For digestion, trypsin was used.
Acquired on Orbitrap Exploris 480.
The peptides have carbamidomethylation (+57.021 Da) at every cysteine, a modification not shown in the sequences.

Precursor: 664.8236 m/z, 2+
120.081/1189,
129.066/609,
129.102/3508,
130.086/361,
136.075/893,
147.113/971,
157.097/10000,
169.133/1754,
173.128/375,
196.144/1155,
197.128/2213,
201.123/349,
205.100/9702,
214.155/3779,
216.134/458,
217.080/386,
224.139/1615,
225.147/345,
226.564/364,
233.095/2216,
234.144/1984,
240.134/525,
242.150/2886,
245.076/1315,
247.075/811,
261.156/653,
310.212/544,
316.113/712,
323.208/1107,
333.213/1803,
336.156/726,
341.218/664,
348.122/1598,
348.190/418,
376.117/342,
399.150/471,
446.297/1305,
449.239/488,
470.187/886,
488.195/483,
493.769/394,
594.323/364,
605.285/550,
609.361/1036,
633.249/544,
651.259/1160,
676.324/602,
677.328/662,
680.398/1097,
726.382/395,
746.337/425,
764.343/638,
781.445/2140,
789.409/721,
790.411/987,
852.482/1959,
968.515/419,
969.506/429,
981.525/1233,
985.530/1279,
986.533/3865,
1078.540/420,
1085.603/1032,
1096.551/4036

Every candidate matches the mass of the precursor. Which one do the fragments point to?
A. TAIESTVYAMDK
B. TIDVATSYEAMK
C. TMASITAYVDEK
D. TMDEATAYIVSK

Select D (TMDEATAYIVSK).

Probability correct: 99%
Fragment annotation: y1-H2O (129.102), y1-NH3 (130.086), Imm-Y (136.075), y1 (147.113), a2 (205.100), y2-H2O (216.134), b2 (233.095), y2 (234.144), int(DEA) (316.113), y3 (333.213), int(TAY) (336.156), b3 (348.122), int(AYI) (348.190), int(MDE) (376.117), y4 (446.297), int(TAYI) (449.239), y5 (609.361), y6 (680.398), y7 (781.445), y8 (852.482), y9 (981.525), y10-H2O (1078.540), y10 (1096.551)